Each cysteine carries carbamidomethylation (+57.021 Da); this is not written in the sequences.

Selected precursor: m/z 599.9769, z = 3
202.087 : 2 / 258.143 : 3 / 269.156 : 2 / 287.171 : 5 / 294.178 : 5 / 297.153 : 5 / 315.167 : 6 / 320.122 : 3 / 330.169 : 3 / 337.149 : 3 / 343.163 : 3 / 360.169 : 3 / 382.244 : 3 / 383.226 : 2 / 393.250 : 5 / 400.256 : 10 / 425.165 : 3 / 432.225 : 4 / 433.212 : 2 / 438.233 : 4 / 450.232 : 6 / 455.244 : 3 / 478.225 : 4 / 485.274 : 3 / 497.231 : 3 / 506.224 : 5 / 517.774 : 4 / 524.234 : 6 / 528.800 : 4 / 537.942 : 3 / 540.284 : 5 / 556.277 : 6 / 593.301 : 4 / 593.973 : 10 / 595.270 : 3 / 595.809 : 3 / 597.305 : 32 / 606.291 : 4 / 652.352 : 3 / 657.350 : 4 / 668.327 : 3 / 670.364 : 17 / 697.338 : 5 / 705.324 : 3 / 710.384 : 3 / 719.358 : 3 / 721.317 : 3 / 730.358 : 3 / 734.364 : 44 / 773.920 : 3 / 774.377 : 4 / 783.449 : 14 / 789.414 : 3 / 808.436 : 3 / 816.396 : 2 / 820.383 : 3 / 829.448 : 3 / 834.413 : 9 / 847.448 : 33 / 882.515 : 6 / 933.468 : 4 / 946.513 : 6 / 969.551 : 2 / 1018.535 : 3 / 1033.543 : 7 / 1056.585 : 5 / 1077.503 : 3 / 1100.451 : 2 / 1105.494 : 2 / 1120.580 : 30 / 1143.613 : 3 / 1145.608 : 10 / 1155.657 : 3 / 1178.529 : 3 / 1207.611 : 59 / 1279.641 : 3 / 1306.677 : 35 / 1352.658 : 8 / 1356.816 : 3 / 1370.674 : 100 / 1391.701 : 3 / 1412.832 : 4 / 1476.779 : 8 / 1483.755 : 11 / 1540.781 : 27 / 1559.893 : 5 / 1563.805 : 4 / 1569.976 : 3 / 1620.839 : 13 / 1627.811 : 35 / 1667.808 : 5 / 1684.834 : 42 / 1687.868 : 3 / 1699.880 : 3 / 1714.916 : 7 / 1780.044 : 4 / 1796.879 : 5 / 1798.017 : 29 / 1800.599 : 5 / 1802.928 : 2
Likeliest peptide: LGSGIYSSSVLHGM(+15.99)VFK [very strong]
Modifications: oxidation on M14; Mass error: -2.4 ppm; Share of listed intensity explained: 69%; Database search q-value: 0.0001; Source protein: T-complex protein 1 subunit theta (Cct8, P42932); Protein's organism: Mus musculus; Observed mass: 1796.909 Da; Peptide ends: one end was not made by the enzyme
Peak assignments: 258.143 b3 | 287.171 a4 | 294.178 y2 | 297.153 b4-H2O | 315.167 b4 | 393.250 y3 | 425.165 int YSSS | 540.284 y4 | 593.973 precursor-H2O 3+ | 597.305 y5 | 670.364 y6-CH4SO | 734.364 y6 | 783.449 y7-CH4SO | 847.448 y7 | 882.515 y8-CH4SO | 933.468 b10-H2O | 946.513 y8 | 969.551 y9-CH4SO | 1033.543 y9 | 1056.585 y10-CH4SO | 1120.580 y10 | 1143.613 y11-CH4SO | 1207.611 y11 | 1306.677 y12-CH4SO | 1352.658 y12-H2O | 1370.674 y12 | 1476.779 y14-CH4SO | 1483.755 y13 | 1540.781 y14 | 1563.805 y15-CH4SO | 1620.839 y16-CH4SO | 1627.811 y15 | 1667.808 y16-NH3 | 1684.834 y16

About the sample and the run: Sample: Mus musculus. Digest: trypsin. Mass spectrometer: timsTOF Pro. Processing: isotope clusters collapsed and converted to charge 1; other peaks left as measured.